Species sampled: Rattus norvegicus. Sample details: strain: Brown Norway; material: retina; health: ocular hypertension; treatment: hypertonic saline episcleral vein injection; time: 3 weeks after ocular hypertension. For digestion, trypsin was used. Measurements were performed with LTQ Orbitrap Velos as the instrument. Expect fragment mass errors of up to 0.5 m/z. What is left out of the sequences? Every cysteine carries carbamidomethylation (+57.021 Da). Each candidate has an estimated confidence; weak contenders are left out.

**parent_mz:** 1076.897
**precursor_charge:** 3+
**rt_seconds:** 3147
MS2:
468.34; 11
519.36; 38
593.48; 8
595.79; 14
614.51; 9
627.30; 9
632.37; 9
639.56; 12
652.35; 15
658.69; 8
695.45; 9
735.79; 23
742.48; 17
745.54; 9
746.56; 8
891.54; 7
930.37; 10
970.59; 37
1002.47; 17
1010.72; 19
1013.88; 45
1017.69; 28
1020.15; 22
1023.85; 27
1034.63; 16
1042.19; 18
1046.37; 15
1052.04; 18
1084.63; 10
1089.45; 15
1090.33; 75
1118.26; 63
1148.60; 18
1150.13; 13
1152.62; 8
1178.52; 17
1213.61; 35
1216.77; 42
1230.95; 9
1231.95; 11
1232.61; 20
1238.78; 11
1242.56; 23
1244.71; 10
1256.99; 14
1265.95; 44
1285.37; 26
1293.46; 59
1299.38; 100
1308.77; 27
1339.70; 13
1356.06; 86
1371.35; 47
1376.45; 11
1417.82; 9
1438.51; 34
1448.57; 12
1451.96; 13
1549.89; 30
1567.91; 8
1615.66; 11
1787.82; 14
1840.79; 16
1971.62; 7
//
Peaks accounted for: 519.36: y4 | 632.37: y5 +L | 745.54: y6 +L | 1002.47: y9 +SGL | 1417.82: y13 | 930.37: y18²⁺ | 1242.56: b25²⁺ | 1299.38: b26²⁺ +L | 1356.06: b27²⁺ +L | 1042.19: y20-H2O²⁺ | 1285.37: y25-H2O²⁺ | 1238.78: b12-H2O | 1148.60: b23-H2O²⁺
Ranked matches:
* ASLQELDLGSNKLGNTGIAALCSGLLLPSCR (60%)
* something unlisted (40%)
Precursor neutral mass: 3227.669 Da